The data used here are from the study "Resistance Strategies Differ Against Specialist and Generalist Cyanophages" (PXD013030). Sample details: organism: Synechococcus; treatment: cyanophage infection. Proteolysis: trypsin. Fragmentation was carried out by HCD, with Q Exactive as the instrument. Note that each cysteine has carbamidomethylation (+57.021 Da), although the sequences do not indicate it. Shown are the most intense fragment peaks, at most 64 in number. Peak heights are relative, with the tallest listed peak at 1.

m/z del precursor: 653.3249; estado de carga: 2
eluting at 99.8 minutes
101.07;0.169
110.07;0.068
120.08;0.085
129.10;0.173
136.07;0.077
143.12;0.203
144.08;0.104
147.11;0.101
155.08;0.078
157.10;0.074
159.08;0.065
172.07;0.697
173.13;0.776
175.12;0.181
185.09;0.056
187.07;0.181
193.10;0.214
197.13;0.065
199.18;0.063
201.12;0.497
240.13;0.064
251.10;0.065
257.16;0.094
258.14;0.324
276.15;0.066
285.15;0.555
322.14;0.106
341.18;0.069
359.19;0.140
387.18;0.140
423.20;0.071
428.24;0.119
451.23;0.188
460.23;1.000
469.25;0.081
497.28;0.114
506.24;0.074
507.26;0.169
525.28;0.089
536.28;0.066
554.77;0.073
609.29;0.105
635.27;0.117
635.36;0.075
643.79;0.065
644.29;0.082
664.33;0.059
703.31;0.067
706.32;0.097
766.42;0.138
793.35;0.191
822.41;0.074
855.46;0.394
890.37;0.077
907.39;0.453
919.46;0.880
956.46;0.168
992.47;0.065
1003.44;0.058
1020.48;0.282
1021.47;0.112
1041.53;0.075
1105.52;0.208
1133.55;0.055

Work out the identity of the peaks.
Q immonium: 101.07
a(2): 173.13
y(1): 175.12
b(2): 201.12
b(3)-H2O: 240.13
b(3): 258.14
a(4): 359.19
b(4): 387.18
y(3): 423.20
y(8)-CH4SO++: 428.24
y(8)-H2O++: 451.23
y(8)++: 460.23
y(4): 536.28
y(5): 664.33
y(7): 822.41
y(8)-CH4SO: 855.46
y(8): 919.46
y(10): 1105.52

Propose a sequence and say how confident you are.
SIGEPGTQLTM[+15.9949]R
Probability: 0.99
Could also be: none found

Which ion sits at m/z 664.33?
m/z 664.33: y(5), the last 5 residues (QLTMR), charge 1+.